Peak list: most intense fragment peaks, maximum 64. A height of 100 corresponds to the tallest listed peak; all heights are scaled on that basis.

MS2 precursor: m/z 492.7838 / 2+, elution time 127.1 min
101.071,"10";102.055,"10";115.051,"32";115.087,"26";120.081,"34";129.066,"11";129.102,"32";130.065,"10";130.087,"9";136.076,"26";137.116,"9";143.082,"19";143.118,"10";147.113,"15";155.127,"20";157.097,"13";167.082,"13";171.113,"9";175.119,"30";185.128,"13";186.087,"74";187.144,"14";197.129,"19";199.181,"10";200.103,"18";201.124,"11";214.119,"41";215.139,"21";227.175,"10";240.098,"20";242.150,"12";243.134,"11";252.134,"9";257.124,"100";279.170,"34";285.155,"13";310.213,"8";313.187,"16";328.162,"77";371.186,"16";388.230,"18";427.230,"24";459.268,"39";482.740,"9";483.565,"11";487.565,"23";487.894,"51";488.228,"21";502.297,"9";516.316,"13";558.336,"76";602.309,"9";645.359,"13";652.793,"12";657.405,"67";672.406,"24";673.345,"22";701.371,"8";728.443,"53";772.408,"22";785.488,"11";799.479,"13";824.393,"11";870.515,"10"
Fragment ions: b1 at 115.051, int AA-CO at 115.087, int AA at 143.082, int AV-CO at 143.118, int AV at 171.113, y1 at 175.119, b2 at 186.087, int AAA at 214.119, int AAV at 242.150, b3 at 257.124, int AAAA at 285.155, int AAAV at 313.187, b4 at 328.162, y4 at 388.230, b5 at 427.230, y5 at 459.268, y6 at 558.336, y7 at 657.405, y8 at 728.443, y9 at 799.479, y10 at 870.515
Matches:
1) [Carbamyl]-AAAAVVAAAAR	99%
Share of listed intensity explained: 52%; Backbone bonds with an ion: 8 of 10; From protein: Pseudouridylate synthase TRUB1 (TRUB1, Q8WWH5); Residues: 39-49; Observed mass: 983.553 Da

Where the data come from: The sample analysed here came from Homo sapiens. Enzyme: trypsin. Precursors were fragmented using HCD.